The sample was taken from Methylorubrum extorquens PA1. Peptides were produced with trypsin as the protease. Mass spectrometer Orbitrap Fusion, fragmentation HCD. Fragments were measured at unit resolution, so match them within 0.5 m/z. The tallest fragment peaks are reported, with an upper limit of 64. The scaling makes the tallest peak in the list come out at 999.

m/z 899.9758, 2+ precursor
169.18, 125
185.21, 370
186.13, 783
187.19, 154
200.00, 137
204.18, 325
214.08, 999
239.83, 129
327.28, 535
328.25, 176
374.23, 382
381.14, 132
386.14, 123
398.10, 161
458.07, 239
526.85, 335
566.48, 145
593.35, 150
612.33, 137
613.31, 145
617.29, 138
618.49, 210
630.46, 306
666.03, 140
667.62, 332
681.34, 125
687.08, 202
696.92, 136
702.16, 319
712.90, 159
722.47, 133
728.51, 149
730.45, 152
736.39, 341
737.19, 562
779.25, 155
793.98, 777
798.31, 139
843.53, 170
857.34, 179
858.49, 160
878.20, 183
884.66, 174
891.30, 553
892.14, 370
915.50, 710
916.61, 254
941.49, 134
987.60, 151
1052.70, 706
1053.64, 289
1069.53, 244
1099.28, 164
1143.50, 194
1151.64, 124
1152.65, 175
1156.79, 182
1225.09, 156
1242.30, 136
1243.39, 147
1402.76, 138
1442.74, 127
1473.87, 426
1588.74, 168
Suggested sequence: (cam)-GVIASYVHGQINEGLGK
Confidence: tentative, 55%
Also possible: nothing close
Observed mass: 1797.937 Da
Peak annotations: 214.08 (b2+), 186.13 (a2+), 915.50 (y9+), 1052.70 (y10+), 737.19 (y14++), 891.30 (parent-H2O++), 327.28 (b3+), 374.23 (y4+), 526.85 (y10++), 204.18 (y2+), 1053.64 (y10+ iso1), 916.61 (y9+ iso1), 1069.53 (b10+), 398.10 (b4+), 858.49 (y8+), 730.45 (y7+), 617.29 (y6+), 941.49 (b9+), 1151.64 (y11+)